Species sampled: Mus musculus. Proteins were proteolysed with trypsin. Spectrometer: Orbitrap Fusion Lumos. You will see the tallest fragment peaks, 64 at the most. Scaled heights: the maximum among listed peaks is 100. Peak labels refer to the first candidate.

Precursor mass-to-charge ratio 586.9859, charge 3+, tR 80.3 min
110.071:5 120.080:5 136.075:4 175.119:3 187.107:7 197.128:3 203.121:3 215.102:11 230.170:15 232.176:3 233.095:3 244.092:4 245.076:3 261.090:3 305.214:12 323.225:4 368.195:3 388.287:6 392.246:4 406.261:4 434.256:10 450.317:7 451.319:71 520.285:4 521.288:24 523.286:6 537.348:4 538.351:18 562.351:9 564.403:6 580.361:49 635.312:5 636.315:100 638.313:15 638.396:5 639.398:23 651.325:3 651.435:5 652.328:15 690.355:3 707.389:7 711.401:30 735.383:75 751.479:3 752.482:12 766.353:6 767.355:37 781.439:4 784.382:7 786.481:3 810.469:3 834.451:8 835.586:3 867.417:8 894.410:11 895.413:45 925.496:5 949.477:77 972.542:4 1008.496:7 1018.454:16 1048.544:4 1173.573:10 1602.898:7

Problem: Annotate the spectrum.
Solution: y1 +K[TMTpro] at 451.32 | y2 +E at 580.36 | y3 +M at 711.40 | y4 +V at 810.47 | y5 +D at 925.50 | b1 +[TMTpro]-E at 434.26 | b2 +S at 521.29 | b3 +D at 636.32 | b4 +V at 735.38 | b5 +V at 834.45 | b6 +D at 949.48 | b7 +V at 1048.54 | y2-H2O at 562.35 | a1 at 406.26 | a4 at 707.39 | DV-CO internal at 187.11 | DV internal at 215.10 | ME-CO internal at 233.10 | ME internal at 261.09 | tag ion at 305.21

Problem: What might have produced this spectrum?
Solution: [TMTpro]-ESDVVDVMEK[TMTpro]
Chance of being right: 0.99